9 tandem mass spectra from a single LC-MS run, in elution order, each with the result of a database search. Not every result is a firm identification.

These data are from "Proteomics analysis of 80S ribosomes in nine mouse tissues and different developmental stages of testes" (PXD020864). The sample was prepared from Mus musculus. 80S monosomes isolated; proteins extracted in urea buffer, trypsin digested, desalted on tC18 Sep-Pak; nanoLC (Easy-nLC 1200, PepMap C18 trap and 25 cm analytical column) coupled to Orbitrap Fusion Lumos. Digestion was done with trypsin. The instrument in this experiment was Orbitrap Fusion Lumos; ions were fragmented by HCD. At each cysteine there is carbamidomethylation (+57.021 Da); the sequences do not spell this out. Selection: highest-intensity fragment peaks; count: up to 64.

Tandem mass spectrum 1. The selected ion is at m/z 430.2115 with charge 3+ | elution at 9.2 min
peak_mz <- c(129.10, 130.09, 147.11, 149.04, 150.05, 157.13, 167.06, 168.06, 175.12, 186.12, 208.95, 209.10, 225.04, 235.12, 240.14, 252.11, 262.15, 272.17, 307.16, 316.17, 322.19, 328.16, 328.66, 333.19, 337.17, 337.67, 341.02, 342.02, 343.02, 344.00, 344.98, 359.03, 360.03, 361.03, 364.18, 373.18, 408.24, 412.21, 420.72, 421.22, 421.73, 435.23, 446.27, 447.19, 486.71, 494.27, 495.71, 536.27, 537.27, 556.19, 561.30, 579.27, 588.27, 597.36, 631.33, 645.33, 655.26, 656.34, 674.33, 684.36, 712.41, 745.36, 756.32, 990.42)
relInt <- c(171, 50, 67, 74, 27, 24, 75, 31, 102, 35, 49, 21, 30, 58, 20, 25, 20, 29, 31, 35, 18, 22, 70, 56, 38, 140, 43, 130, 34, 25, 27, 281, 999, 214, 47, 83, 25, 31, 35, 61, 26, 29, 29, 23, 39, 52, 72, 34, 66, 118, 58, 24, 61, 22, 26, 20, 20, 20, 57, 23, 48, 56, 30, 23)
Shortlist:
- LGKCSATEFYL (prob. 0.70)
Fragment ions: y10++ 588.27 | b10++ 579.27 | y8+ 990.42

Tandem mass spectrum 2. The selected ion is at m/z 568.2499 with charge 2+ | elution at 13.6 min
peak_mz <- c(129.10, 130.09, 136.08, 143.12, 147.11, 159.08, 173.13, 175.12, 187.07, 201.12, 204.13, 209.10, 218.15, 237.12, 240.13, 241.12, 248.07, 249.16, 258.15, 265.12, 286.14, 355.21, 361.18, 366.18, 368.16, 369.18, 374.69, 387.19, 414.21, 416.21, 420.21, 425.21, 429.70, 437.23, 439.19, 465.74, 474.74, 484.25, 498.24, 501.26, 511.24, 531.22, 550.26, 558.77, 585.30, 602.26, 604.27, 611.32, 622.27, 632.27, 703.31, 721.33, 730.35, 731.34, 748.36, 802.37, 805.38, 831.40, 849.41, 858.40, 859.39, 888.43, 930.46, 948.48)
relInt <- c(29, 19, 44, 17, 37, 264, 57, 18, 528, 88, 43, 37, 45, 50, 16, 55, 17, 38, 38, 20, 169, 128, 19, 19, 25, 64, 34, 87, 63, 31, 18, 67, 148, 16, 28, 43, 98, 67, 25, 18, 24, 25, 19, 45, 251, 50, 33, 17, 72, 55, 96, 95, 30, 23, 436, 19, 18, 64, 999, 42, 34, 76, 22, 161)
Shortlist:
- SCGGYLHADR (prob. 0.90)
Fragment ions: y8+ 888.43 | y7+ 831.40 | Y immonium 136.08 | y7++ 416.21 | y4+ 498.24 | y3+ 361.18 | y1+ 175.12 | b2+ 248.07 | y5+ 611.32
Further peaks fit a co-eluting peptide: DAVTYTEHAK (2+), giving y1+ 147.11 | b2+ 187.07 | y2+ 218.15 | b3+ 286.14 | y3+ 355.21 | b4+ 387.19 | y4+ 484.25 | y5+ 585.30 | y6+ 748.36 | y7+ 849.41 | y8+ 948.48

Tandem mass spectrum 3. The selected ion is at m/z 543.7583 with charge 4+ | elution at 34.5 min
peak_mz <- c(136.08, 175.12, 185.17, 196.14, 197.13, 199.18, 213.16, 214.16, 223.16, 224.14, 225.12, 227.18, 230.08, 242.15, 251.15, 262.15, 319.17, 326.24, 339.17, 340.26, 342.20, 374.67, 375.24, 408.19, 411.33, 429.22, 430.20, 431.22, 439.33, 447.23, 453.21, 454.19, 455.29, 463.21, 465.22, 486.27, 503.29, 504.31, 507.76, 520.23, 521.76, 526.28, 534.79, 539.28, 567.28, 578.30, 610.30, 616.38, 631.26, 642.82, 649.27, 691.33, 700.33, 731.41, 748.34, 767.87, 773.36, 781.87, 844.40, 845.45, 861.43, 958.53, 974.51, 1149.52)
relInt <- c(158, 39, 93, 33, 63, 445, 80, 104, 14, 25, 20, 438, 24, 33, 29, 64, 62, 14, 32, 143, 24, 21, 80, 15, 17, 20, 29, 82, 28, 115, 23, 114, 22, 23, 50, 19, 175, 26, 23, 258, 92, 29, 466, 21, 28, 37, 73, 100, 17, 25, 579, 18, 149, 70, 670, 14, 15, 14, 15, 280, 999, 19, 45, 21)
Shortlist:
- HLHSTHSELLEDYYQSGR (prob. 0.90)
Fragment ions: Y immonium 136.08 | b12++ 700.33 | y4+ 447.23 | b9++ 521.76 | y5+ 610.30 | y3+ 319.17 | b8++ 465.22 | y1+ 175.12 | b10++ 578.30 | y4-NH3+ 430.20 | b2+ 251.15 | b11++ 642.82 | y4-H2O+ 429.22 | b12-H2O++ 691.33 | y6+ 773.36 | a2+ 223.16 | b13++ 781.87
Further peaks fit a co-eluting peptide: LIIVEGCQR (2+), giving b2+ 227.18 | b3+ 340.26 | b4+ 439.33 | y3+ 463.21 | y4+ 520.23 | y5+ 649.27 | y6+ 748.34 | y7+ 861.43 | y8+ 974.51

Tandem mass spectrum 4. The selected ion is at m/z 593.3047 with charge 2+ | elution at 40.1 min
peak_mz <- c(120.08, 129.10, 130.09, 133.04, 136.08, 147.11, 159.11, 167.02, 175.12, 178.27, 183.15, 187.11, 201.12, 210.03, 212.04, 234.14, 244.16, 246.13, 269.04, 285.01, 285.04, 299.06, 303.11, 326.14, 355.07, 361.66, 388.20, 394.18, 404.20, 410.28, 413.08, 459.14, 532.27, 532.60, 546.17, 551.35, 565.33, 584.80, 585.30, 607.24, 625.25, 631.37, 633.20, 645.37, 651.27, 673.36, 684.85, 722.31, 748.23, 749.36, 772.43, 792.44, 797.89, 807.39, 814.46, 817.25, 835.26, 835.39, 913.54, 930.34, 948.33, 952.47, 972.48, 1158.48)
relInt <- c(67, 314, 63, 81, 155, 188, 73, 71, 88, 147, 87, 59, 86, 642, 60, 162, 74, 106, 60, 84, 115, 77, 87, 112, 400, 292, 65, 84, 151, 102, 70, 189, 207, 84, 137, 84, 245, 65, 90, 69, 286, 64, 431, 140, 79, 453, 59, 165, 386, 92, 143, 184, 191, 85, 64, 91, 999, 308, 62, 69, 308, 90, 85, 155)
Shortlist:
- LREFVFCSK (prob. 0.90)
Fragment ions: y1-H2O+ 129.10 | y1+ 147.11 | b6+ 792.44 | y2+ 234.14 | b5+ 645.37 | b7+ 952.47 | precursor-NH3++ isotope 585.30 | y3+ 394.18 | C(cam) immonium 133.04 | F immonium 120.08 | precursor-NH3++ 584.80 | y1-NH3+ 130.09

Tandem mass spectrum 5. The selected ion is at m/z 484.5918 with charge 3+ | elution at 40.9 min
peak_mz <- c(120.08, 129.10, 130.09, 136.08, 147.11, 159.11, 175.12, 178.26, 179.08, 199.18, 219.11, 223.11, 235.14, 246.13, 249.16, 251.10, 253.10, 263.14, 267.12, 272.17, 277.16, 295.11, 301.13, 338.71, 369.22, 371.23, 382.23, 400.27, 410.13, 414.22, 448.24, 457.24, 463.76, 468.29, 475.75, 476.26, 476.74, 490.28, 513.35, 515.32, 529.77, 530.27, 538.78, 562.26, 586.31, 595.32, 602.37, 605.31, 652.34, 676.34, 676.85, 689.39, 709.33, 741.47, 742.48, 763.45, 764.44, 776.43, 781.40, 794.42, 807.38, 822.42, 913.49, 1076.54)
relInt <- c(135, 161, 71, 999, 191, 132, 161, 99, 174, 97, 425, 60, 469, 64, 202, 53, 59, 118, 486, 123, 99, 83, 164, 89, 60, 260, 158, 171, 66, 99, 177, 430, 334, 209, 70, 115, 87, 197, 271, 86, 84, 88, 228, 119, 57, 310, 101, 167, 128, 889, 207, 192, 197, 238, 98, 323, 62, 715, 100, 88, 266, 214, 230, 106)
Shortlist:
- VYIYHSSSGGLLR (prob. 0.99)
Fragment ions: Y immonium 136.08 | b5+ 676.34 | y8+ 776.43 | a2+ 235.14 | y9++ 457.24 | y11++ 595.32 | y9+ 913.49 | y10++ 538.78 | y12++ 676.85 | YI-CO internal 249.16 | y7+ 689.39 | y9-H2O++ 448.24 | YH internal 301.13 | y1+ 175.12 | b2+ 263.14 | y10+ 1076.54 | y6+ 602.37 | YI internal 277.16 | IYH internal 414.22 | y10-NH3++ 530.27 | y5+ 515.32 | y10-H2O++ 529.77 | y11-H2O++ 586.31

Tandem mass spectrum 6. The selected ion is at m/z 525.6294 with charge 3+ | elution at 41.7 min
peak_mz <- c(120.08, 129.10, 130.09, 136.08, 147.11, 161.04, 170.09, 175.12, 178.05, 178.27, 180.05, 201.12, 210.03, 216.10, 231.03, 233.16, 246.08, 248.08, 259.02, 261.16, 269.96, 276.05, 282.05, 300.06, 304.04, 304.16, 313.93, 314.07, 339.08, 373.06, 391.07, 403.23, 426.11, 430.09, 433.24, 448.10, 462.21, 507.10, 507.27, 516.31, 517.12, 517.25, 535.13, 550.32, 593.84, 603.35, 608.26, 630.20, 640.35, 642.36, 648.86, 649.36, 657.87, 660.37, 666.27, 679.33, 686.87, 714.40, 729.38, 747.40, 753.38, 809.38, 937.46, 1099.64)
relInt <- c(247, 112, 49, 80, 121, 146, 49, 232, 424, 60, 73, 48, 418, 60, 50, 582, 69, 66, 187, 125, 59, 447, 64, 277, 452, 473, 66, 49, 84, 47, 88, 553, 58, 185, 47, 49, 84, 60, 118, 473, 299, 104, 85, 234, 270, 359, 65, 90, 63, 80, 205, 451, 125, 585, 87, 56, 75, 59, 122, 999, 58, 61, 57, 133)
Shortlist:
- FIQSPEDLEKLKK (prob. 0.90)
Fragment ions: a2+ 233.16 | y11-NH3++ 649.36 | y10++ 593.84 | F immonium 120.08 | y9++ 550.32 | y11-H2O++ 648.86 | y9+ 1099.64 | y11++ 657.87 | b2+ 261.16 | y1+ 147.11 | y1-H2O+ 129.10 | y12++ 714.40 | y1-NH3+ 130.09

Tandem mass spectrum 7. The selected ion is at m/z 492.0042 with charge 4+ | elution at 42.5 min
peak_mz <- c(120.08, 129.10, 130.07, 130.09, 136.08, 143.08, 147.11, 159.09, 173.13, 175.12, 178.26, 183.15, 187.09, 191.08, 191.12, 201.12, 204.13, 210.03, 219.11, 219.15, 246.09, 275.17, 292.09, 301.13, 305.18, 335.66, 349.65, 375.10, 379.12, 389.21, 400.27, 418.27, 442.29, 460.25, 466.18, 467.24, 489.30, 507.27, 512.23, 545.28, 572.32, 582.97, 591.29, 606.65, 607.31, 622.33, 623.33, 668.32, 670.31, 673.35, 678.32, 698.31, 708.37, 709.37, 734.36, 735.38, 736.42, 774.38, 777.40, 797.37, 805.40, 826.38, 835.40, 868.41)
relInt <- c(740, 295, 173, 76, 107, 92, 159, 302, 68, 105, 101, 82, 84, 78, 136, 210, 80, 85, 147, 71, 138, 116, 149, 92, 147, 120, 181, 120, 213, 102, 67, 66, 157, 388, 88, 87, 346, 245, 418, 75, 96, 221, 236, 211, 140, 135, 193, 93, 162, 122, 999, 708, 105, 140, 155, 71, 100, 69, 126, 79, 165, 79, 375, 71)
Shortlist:
- FAIYRWDPDKTGDKPR (prob. 0.99)
Fragment ions: F immonium 120.08 | W immonium 159.09 | y9++ 507.27 | y14+++ 582.97 | y15+++ 606.65 | b2+ 219.11 | a2+ 191.12 | Y immonium 136.08 | y1+ 175.12 | y5+ 572.32 | y13+++ 545.28 | b13-H2O++ 774.38 | y3+ 400.27

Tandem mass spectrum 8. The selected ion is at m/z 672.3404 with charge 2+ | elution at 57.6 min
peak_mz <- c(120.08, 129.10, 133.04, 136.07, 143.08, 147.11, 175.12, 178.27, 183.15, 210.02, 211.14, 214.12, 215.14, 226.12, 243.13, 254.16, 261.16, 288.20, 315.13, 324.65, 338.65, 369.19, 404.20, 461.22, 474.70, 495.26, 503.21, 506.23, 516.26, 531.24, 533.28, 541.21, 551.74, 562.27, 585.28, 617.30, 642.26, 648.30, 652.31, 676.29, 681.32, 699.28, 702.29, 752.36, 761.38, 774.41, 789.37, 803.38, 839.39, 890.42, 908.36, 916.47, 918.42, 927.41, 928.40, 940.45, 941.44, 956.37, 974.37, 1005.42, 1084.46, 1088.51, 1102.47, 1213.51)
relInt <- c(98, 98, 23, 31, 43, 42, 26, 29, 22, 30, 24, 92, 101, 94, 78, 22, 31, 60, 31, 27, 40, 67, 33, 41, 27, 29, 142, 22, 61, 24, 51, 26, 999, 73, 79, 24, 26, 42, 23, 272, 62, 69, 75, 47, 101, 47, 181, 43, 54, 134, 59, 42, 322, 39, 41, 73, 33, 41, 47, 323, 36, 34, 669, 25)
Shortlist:
- DAQILWEAGGQR (prob. 0.90)
Fragment ions: b7-NH3+ 839.39 | y7+ 803.38 | y8+ 916.47 | b3+ 315.13 | y1+ 175.12 | y6+ 617.30

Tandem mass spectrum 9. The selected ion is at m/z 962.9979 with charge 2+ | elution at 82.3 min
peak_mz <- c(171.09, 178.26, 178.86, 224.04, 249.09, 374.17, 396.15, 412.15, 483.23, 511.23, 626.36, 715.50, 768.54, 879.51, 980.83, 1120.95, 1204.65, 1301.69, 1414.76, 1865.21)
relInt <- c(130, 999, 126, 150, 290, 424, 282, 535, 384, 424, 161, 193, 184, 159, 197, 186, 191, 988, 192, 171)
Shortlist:
- TM(ox)YVIPFSMGPLGSPLAK (prob. 0.90)
Fragment ions: y13+ 1301.69 | b3+ 412.15 | b4+ 511.23 | a4+ 483.23 | b2+ 249.09 | y14+ 1414.76 | y12+ 1204.65